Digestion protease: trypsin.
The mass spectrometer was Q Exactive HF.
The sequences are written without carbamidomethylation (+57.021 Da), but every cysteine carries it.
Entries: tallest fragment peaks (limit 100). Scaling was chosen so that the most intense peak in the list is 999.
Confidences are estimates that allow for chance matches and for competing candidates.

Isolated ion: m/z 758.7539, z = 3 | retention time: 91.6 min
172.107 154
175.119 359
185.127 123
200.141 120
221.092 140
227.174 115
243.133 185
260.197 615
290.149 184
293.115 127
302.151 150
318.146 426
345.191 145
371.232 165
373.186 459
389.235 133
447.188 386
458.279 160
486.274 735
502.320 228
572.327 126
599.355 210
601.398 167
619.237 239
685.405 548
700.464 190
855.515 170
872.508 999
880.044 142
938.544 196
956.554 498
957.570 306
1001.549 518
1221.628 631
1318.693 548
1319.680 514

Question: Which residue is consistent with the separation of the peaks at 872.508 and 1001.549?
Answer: It works out to 129.041, which fits glutamate (E) (residue mass 129.043).

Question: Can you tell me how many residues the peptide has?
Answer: A total of 22 residues.

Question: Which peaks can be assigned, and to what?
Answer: 185.13 -> int. AL; 200.14 -> b2+; 221.09 -> int. GY; 227.17 -> int. LL; 243.13 -> int. LE; 260.20 -> y2+; 293.12 -> int. YE; 302.15 -> int. PGF; 318.15 -> int. PGY; 371.23 -> y3-H2O+; 373.19 -> int. APGF; 389.24 -> y3+; 447.19 -> int. PGYE; 486.27 -> int. PGFAL; 502.32 -> y4+; 572.33 -> b6+; 599.36 -> int. PGFALL; 601.40 -> y5+; 619.24 -> int. PGYEGD; 685.41 -> b7+; 700.46 -> y6+; 855.52 -> b9+; 872.51 -> y8+; 938.54 -> b10-H2O+; 956.55 -> b10+; 1001.55 -> y9+; 1221.63 -> y11+; 1318.69 -> y12+

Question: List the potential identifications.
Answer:
1) KAPGFALLGTPGYEGDVVLELK (99%)

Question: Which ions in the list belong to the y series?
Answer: y2, y3, y4, y5, y6, y8, y9, y11 and y12.

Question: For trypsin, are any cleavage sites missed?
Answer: n = 1; after K1.